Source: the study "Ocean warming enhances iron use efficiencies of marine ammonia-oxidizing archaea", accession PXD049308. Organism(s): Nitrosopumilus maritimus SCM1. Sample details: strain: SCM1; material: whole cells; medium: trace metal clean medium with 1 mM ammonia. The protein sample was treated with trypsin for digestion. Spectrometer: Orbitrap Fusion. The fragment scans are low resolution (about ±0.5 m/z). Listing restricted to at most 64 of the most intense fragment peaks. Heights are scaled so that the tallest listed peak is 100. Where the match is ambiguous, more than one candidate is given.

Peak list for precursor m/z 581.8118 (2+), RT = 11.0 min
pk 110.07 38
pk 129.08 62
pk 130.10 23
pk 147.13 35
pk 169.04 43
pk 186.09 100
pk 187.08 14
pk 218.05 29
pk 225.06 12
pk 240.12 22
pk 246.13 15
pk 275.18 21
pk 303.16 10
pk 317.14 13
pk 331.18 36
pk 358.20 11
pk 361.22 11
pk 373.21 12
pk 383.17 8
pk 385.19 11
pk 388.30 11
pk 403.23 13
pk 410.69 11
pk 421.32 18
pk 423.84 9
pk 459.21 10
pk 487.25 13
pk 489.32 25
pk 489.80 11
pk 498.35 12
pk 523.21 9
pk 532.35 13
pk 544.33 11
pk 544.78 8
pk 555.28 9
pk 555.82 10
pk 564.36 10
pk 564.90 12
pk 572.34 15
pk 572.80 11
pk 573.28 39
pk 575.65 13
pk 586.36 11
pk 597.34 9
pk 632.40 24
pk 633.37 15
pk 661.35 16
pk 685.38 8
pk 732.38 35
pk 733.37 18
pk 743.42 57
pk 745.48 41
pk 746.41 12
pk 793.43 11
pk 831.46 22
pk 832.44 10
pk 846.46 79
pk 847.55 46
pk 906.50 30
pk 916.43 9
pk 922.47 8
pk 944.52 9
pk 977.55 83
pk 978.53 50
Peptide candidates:
1. GQMTIDEIKK (confidence 99%)
Modified residues: none; Bonds covered: 7 of 9; From protein: 1,4-dihydroxy-6-naphtoate synthase (mqnD, A9A4F3); Protein positions: 88-97; Species: Nitrosopumilus maritimus
Fragment matches:
- 129.08: y1-H2O
- 147.13: y1
- 169.04: b2-NH3
- 186.09: b2
- 275.18: y2
- 317.14: b3
- 373.21: y6^2
- 388.30: y3
- 423.84: y7^2
- 489.32: y8^2
- 573.28: p-H2O^2
- 632.40: y5
- 745.48: y6
- 746.41: y6 13C
- 846.46: y7
- 847.55: y7 13C
- 977.55: y8
- 978.53: y8 13C